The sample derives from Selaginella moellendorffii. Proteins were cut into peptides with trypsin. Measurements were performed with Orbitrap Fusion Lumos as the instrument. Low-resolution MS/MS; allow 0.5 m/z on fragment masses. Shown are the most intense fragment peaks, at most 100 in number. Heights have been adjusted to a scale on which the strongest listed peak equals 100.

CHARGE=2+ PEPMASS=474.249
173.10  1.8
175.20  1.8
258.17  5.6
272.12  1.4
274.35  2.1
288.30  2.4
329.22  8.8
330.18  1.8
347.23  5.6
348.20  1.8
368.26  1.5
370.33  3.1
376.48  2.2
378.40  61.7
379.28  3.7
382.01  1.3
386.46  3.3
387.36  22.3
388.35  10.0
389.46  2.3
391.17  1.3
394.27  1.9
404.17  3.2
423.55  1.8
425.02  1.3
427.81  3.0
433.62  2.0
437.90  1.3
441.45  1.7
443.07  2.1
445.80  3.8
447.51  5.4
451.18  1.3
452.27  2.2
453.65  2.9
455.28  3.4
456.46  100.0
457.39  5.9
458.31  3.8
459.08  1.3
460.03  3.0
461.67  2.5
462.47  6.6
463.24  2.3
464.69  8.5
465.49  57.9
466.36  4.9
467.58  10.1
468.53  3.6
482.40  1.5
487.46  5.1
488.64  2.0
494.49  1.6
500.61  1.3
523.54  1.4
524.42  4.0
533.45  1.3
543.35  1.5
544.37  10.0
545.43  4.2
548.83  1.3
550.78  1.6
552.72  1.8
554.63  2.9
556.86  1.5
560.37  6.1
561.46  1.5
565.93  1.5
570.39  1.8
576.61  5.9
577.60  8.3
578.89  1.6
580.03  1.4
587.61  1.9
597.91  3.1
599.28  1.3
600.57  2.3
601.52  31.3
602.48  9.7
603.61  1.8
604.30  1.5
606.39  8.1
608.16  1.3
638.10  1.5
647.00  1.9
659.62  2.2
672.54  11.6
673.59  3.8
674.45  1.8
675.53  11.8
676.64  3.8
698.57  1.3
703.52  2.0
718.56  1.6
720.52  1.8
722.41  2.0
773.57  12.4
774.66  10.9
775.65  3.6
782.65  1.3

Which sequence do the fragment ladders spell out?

Neutral precursor mass: 946.483 Da, from m/z 474.249 at charge 2+.

Reading from the C-terminal end, the y series starts at water plus a proton (19.018):
y2 274.35: +255.33 = a gap that could be R + V
y3 388.35: +114.00 = N
y4 487.46: +99.11 = V
y5 544.37: +56.91 = G
y6 601.52: +57.15 = G
y7 672.54: +71.02 = A
y8 773.57: +101.03 = T
Delta (MH+ - last y): 173.92 = a gap that could be A + C, or S + S

b ladder, starting at 1.007 for a proton, read from the N-terminus:
b ion 347.23: +346.22 = a gap of unknown composition
b ion 560.37: +213.14 = a gap that could be G + R, or N + V
Final b -> MH+ less water: 369.11 = a gap of unknown composition

That gives [173.92 Da]TAGGVN[255.33 Da]; these steps do not settle the rest.

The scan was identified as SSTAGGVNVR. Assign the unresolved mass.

The gap of 173.92 is SS, calculated 174.064.
The gap of 255.33 is VR, calculated 255.170.
Its calculated mass is 946.483 Da, and the precursor gives 946.483.

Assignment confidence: 0.99
Fragment ions: y2 = 274.35 | y3 = 388.35 | y4 = 487.46 | y5 = 544.37 | y6 = 601.52 | y7 = 672.54 | y8 = 773.57 | y8++ = 387.36 | b4 = 347.23 | b7 = 560.37 | y3-H2O = 370.33 | y8-H2O++ = 378.40 | b3-H2O = 258.17 | b4-H2O = 329.22 | precursor-H2O++ = 465.49 | y3 isotope = 389.46 | y4 isotope = 488.64 | y5 isotope = 545.43 | b7 isotope = 561.46 | y6 isotope = 602.48 | y7 isotope = 673.59